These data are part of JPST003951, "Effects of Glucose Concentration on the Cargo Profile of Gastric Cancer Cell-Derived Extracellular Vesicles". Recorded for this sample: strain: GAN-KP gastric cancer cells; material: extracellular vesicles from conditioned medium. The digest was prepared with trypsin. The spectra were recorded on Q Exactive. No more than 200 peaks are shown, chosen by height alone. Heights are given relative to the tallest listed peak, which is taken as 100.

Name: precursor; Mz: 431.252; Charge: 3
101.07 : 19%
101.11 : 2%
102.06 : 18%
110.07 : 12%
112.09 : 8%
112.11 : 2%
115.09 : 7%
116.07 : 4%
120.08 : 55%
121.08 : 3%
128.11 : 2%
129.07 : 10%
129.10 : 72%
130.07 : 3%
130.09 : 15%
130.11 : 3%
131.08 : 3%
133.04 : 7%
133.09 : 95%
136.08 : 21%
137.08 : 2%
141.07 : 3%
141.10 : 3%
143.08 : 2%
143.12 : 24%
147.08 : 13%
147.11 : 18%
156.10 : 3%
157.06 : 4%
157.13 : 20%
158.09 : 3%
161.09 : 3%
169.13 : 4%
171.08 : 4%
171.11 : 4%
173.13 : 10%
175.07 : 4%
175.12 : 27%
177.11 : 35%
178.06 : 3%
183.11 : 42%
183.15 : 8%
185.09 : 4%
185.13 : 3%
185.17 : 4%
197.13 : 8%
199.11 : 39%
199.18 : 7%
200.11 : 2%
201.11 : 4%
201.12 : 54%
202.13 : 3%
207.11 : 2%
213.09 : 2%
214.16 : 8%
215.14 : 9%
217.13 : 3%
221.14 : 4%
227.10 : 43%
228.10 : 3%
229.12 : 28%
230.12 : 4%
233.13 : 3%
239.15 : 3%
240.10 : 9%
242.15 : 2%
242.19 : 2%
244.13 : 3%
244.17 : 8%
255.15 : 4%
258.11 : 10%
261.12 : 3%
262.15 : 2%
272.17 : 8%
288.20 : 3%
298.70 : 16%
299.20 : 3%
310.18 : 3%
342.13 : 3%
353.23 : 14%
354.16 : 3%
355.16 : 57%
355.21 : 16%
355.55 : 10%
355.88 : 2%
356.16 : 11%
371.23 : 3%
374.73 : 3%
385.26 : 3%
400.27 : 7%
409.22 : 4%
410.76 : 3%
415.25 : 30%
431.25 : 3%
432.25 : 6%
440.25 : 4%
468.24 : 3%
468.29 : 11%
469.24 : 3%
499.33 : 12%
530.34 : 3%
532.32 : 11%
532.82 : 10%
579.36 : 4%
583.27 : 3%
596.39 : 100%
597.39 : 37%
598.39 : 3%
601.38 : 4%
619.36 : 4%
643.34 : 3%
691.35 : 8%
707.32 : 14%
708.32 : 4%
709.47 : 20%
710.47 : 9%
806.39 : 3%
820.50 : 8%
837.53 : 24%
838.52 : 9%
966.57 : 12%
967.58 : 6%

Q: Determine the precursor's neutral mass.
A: In daltons, 1290.734, from (m/z − 1.00728) × 3.

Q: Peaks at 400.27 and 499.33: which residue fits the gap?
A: Gap: 99.06 | Match: valine (V) | Residue mass: 99.07

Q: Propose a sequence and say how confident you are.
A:
#1 LDPEQLPVRPK | 99%

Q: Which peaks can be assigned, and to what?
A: 101.07 -> imm. Q | 101.11 -> imm. K | 102.06 -> imm. E | 112.09 -> imm. R-17 | 129.10 -> y1-18 | 130.09 -> y1-17 | 130.11 -> y1-18 iso1 | 147.11 -> y1 | 201.12 -> a2 | 202.13 -> a2 iso1 | 229.12 -> b2 | 230.12 -> b2 iso1 | 244.17 -> y2 | 298.70 -> y5^2 | 299.20 -> y5^2 iso1 | 342.13 -> int DPE | 353.23 -> int PVR | 355.16 -> int PEQ | 355.21 -> y9^3 | 355.55 -> y9^3 iso1 | 355.88 -> y9^3 iso2 | 400.27 -> y3 | 431.25 -> precursor^3 | 499.33 -> y4 | 532.32 -> y9^2 | 532.82 -> y9^2 iso1 | 579.36 -> y5-17 | 583.27 -> b5 | 596.39 -> y5 | 597.39 -> y5 iso1 | 598.39 -> y5 iso2 | 709.47 -> y6 | 710.47 -> y6 iso1 | 820.50 -> y7-17 | 837.53 -> y7 | 966.57 -> y8